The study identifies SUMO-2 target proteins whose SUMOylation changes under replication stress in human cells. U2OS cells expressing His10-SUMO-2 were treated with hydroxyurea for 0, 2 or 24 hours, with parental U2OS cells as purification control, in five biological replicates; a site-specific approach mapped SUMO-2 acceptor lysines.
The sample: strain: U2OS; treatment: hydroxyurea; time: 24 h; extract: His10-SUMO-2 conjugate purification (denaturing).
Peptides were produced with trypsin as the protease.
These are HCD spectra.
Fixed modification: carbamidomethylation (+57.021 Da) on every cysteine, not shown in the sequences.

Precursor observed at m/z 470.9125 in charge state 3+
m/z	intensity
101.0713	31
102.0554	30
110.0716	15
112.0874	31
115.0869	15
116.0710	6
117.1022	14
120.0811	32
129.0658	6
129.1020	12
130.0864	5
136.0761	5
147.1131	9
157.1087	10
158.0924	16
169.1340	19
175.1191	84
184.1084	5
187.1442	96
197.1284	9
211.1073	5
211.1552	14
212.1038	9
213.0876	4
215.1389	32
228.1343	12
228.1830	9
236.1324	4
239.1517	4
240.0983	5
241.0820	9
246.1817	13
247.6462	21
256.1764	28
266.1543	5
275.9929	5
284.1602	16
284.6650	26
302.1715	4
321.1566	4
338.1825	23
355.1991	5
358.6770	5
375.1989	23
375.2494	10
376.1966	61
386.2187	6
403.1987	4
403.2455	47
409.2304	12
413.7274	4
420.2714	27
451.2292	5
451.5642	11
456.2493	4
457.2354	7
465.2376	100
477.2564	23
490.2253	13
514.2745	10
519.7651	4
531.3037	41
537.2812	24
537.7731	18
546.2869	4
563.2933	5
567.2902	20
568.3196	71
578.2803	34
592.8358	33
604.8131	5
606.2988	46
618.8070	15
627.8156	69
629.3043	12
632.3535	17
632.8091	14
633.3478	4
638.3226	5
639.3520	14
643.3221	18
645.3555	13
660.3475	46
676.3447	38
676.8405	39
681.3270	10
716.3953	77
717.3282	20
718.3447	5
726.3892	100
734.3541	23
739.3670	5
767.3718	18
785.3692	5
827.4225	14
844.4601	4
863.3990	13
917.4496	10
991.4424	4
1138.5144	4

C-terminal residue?
R = arginine.

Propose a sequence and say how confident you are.
RVFQEQERYR - 0.99

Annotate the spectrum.
Imm-Q (101.07); Imm-E (102.06); Imm-R-17 (112.09); b2-17^2 (120.08); Imm-Y (136.08); y1-18 (157.11); y1-17 (158.09); y1 (175.12); a2 (228.18); b2-17 (239.15); y3^2 (247.65); b2 (256.18); b4^2 (266.15); y2-17 (321.16); y2 (338.18); a3 (375.25); y5^2 (376.20); b3-17 (386.22); b3 (403.25); p-17^3 (465.24); y3-17 (477.26); b4-17 (514.27); b4 (531.30); b8^2 (537.28); y8^2 (578.28); y4-17 (606.30); b9^2 (618.81); y9^2 (627.82); a5 (632.35); b5-17 (643.32); b5 (660.35); y5-17 (734.35); y6-17 (863.40); b7 (917.45)

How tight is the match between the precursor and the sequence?
We calculate m/z 470.9127, so the error is -0.5 ppm.

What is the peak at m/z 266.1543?
The peak at m/z 266.1543 comes from b4^2, that is, the first 4 residues (RVFQ), charge 2+.

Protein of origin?
Nuclear factor related to kappa-B-binding protein (NFRKB, Q6P4R8), residues 519 to 528.

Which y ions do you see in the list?
y1, y2, y3, y5, y8 and y9.